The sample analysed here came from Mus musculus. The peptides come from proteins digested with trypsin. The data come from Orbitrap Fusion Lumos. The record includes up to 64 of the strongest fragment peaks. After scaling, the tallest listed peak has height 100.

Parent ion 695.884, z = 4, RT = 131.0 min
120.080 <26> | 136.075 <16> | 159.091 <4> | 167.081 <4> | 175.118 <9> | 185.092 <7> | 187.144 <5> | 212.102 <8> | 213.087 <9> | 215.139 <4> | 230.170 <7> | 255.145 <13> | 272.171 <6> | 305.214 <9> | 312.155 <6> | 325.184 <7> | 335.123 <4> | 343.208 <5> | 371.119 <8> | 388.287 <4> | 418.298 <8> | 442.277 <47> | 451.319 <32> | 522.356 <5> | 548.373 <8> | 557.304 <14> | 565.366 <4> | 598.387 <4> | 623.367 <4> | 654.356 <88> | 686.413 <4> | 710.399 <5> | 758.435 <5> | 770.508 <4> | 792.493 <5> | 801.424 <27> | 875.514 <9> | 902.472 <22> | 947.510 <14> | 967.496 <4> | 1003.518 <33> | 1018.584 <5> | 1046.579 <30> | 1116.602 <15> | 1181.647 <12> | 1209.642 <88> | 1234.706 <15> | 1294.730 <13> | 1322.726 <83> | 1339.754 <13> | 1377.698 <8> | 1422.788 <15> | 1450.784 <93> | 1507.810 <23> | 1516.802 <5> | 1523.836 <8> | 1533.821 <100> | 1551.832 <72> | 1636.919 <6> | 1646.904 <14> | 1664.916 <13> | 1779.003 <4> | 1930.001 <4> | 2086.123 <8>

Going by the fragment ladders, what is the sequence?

The uncharged mass of the precursor at m/z 695.884 (4+) is 2779.507 Da.

y series read C-terminus first; origin at water plus a proton (19.018):
y1 175.118: +156.100 = R
y2 272.171: +97.053 = P
y3 343.208: +71.037 = A
y4 442.277: +99.069 = V
y5 557.304: +115.027 = D
y6 654.356: +97.052 = P
y7 801.424: +147.068 = F
y8 902.472: +101.048 = T
y9 1003.518: +101.046 = T
y10 1116.602: +113.084 = L/I
The gap from the last y ion to the whole peptide (MH+) is 1663.91, which corresponds to a stretch of undetermined residues

Start at 1.007 (a proton) and follow the b series from the N-terminus:
b 947.510: +946.503 = a stretch of undetermined residues
b 1046.579: +99.069 = V
b 1209.642: +163.063 = Y
b 1322.726: +113.084 = L/I
b 1450.784: +128.058 = Q
b 1551.832: +101.048 = T
b 1664.916: +113.084 = L/I

Sequence with mass gaps: <946.503>VYLQTLLTTFPDVAPR. Leu and Ile weigh the same, so both are written L.

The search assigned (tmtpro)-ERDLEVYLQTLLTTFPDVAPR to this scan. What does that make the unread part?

946.503 = (tmtpro)-ERDLE (calculated 946.504)
Total: 2779.508 Da calculated, 2779.507 Da from the precursor.

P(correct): 0.99
Matched peaks:
ion	m/z
imm(F)	120.080
imm(Y)	136.075
y1+	175.118
internal-PD-CO	185.092
internal-TL-CO	187.144
internal-PD	213.087
internal-TL	215.139
y2-NH3+	255.145
y2+	272.171
cleaved tag	305.214
internal-PDV	312.155
y3+	343.208
y4+	442.277
y5+	557.304
y6+	654.356
y7+	801.424
y8+	902.472
b5+	947.510
y9+	1003.518
a6+	1018.584
b6+	1046.579
y10+	1116.602
a7+	1181.647
b7+	1209.642
a8+	1294.730
b8+	1322.726
a9+	1422.788
b9+	1450.784
a10+	1523.836
b10-H2O+	1533.821
b10+	1551.832
a11+	1636.919
b11-H2O+	1646.904
b11+	1664.916